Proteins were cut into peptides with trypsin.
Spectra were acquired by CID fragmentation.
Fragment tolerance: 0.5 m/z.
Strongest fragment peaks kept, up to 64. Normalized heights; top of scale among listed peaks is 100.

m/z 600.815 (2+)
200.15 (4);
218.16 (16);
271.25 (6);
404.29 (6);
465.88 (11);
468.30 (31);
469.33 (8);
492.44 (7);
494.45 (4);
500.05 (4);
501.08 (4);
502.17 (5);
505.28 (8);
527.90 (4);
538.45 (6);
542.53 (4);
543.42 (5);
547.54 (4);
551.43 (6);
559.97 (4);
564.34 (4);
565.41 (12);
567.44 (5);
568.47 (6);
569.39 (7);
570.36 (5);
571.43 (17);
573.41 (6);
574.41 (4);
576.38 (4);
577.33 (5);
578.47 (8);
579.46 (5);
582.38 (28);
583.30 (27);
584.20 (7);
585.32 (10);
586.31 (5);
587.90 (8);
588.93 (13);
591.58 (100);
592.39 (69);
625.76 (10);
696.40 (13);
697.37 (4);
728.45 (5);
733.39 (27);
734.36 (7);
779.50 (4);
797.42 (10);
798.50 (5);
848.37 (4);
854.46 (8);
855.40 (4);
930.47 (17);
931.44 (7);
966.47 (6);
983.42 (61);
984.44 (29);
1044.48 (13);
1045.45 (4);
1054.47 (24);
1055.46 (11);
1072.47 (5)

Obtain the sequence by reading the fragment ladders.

Precursor (2+) at m/z 600.815: neutral mass 1199.615 Da.

y series, C-terminal end first, starting from the mass of water plus a proton (19.018):
y2 218.16: +199.14 = a gap that could be A + K/Q
y ion 404.29: +186.13 = a gap that could be W, or A + D, or E + G, or S + V
y ion 505.28: +100.99 = T
y ion 733.39: +228.11 = a gap that could be D + L/I, or E + V, or M + P, or N + N
y ion 848.37: +114.98 = D
y ion 1044.48: +196.11 = a gap that could be P + V
Interval from the last y ion to the full peptide (MH+): 156.14 = R

The b ladder begins at 1.007 (a proton) and is read from the N-terminus:
b ion 468.30: +467.29 = residues not identified by this step
b ion 696.40: +228.10 = a gap that could be D + L/I, or E + V, or M + P, or N + N
b ion 797.42: +101.02 = T
b ion 854.46: +57.04 = G
b ion 983.42: +128.96 = E
b ion 1054.47: +71.05 = A
Gap between the last b ion and the whole peptide (MH+, less water): 128.14 = K/Q

These singly charged ions give only part of the sequence: R{196.11}D{228.10}TGEA(K/Q).

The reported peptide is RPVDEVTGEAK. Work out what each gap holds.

196.11 = PV (calculated 196.121)
228.10 = EV (calculated 228.111)
The whole peptide comes to 1199.615 Da, against 1199.615 measured.

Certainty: 99%
Fragment annotation: 218.16 = y(2); 404.29 = y(4); 505.28 = y(5); 733.39 = y(7); 848.37 = y(8); 1044.48 = y(10); 468.30 = b(4); 696.40 = b(6); 797.42 = b(7); 854.46 = b(8); 983.42 = b(9); 1054.47 = b(10); 200.15 = y(2)-H2O; 930.47 = y(9)-NH3; 779.50 = b(7)-H2O; 966.47 = b(9)-NH3; 591.58 = parent-H2O^2; 469.33 = b(4) iso1; 697.37 = b(6) iso1; 734.36 = y(7) iso1; 798.50 = b(7) iso1; 855.40 = b(8) iso1; 931.44 = y(9)-NH3 iso1; 984.44 = b(9) iso1; 1045.45 = y(10) iso1; 1055.46 = b(10) iso1